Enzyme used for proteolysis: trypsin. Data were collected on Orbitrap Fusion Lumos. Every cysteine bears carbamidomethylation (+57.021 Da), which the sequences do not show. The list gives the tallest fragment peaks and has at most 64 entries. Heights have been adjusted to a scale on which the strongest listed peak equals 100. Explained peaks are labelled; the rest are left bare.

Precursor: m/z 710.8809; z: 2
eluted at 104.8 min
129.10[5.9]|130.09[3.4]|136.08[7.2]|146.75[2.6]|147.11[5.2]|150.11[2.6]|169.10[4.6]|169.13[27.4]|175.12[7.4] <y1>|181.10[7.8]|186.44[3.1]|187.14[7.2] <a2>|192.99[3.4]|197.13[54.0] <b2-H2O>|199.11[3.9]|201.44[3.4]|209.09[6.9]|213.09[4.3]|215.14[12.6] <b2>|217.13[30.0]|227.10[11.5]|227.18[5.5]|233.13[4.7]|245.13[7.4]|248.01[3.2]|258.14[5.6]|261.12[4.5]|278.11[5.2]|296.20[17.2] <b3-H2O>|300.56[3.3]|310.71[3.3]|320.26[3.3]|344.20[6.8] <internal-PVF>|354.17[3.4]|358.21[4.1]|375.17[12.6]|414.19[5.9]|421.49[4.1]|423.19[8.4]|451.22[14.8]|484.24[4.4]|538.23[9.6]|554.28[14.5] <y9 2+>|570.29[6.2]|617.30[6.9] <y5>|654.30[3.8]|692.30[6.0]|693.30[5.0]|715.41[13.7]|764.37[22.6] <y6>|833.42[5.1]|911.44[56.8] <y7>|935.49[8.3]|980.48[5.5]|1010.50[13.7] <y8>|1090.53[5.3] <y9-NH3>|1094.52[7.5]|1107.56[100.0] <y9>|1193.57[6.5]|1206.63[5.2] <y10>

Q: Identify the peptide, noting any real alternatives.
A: ITVPVFFNQAER 0.99

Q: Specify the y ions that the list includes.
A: y1, y5, y6, y7, y8, y9 and y10.